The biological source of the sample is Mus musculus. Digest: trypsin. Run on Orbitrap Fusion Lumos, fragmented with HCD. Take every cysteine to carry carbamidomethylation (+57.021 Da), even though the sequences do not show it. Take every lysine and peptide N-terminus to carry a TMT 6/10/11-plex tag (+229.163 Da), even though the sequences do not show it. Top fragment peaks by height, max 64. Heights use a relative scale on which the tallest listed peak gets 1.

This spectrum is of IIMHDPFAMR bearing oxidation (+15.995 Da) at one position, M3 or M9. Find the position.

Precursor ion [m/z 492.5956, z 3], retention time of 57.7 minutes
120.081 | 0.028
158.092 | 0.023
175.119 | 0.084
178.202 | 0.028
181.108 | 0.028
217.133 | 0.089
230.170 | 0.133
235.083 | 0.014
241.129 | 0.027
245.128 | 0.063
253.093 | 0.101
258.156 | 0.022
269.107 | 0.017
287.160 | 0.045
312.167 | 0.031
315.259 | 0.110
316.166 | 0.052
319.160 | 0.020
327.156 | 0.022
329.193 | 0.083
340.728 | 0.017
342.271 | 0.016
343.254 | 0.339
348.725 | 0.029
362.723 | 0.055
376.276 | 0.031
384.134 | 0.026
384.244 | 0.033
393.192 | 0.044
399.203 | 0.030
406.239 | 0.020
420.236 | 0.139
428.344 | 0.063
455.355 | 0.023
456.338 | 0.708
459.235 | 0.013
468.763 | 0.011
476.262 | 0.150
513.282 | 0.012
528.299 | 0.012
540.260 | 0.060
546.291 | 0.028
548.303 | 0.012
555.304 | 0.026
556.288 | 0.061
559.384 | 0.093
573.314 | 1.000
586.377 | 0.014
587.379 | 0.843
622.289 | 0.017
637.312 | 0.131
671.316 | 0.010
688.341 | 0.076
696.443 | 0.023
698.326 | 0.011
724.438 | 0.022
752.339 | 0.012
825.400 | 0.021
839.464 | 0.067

The modification resides on M9; written in full, IIMHDPFAM(ox)R. There is a fit between b5^2 at 420.236, b3 at 587.379 and y5 at 637.312 and M9, and none between b5^2 at 420.236, b3 at 587.379 and y5 at 637.312 and M3.

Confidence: 99%
Peak annotations: 120.08 [immonium F] | 158.09 [y1-17] | 175.12 [y1] | 217.13 [int(PF-28)] | 230.17 [tag ion] | 245.13 [int(PF)] | 253.09 [int(HD)] | 258.16 [y2-64] | 269.11 [int(MH)] | 287.16 [y5-64^2] | 315.26 [a1] | 316.17 [int(PFA)] | 319.16 [y5^2] | 329.19 [y3-64] | 343.25 [b1] | 362.72 [b4^2] | 384.13 [int(MHD)] | 393.19 [y3] | 420.24 [b5^2] | 428.34 [a2] | 456.34 [b2] | 468.76 [b6^2] | 476.26 [y4-64] | 540.26 [y4] | 559.38 [a3] | 573.31 [y5-64] | 587.38 [b3] | 637.31 [y5] | 688.34 [y6-64] | 696.44 [a4] | 724.44 [b4] | 752.34 [y6] | 825.40 [y7-64] | 839.46 [b5]